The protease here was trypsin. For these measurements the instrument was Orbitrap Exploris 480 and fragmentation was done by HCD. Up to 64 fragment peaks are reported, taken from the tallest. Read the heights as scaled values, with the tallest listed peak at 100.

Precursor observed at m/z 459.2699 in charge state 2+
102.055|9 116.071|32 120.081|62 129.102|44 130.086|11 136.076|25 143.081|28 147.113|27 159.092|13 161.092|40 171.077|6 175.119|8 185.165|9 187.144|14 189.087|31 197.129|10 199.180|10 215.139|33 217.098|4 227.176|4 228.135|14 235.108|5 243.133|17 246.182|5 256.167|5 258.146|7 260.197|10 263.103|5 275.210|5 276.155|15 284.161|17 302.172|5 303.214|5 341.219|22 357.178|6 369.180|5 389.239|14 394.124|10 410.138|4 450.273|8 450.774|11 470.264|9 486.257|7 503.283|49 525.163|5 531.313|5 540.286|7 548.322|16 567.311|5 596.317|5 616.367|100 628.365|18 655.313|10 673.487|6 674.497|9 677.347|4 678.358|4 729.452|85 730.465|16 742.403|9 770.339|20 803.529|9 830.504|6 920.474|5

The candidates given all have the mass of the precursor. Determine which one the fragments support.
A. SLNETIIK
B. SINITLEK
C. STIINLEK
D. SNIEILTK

Best fit: C

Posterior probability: 99%
Fragment assignments:
102.055  immonium E
129.102  y1-H2O+
130.086  y1-NH3+
147.113  y1+
161.092  a2+
171.077  b2-H2O+
187.144  internal TI-CO
189.087  b2+
197.129  internal TI-H2O
199.180  internal II-CO
215.139  internal TI
227.176  internal II
228.135  internal IN
243.133  internal LE
258.146  y2-H2O+
276.155  y2+
284.161  b3-H2O+
302.172  b3+
341.219  internal IIN
357.178  internal NLE
389.239  y3+
470.264  internal INLE
486.257  y4-NH3+
503.283  y4+
616.367  y5+
729.452  y6+
830.504  y7+